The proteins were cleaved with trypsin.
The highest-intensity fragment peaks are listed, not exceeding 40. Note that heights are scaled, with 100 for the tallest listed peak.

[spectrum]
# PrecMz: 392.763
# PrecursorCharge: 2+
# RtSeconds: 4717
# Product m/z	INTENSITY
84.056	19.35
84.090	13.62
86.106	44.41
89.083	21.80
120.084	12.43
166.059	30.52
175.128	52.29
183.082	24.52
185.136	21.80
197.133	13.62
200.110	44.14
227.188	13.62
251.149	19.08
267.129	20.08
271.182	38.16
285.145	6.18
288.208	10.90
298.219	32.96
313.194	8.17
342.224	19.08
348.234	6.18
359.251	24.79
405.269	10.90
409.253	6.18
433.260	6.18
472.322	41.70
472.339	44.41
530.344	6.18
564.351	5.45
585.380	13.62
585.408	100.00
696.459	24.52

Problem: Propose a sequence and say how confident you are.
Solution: AQILAIR (confidence 99%)

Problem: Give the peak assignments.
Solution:
* 175.128 = y1 +R
* 288.208 = y2 +I
* 359.251 = y3 +A
* 472.322 = y4 +L
* 585.408 = y5 +I
* 200.110 = b2 +AQ
* 313.194 = b3 +I
* 271.182 = y2-NH3
* 342.224 = y3-NH3
* 696.459 = y6-NH3
* 183.082 = b2-NH3
* 409.253 = b4-NH3
* 185.136 = int. LA
* 298.219 = int. ILA

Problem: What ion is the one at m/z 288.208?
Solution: m/z 288.208 corresponds to y2, i.e. the last 2 residues (IR), charge 1+.

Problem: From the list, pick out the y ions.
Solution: y1, y2, y3, y4 and y5.

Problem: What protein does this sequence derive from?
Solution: Hydroxymethylpyrimidine/phosphomethylpyrimidine kinase (thiD, O25515, Helicobacter pylori), residues 64 to 70.

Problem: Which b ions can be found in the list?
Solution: b2 and b3.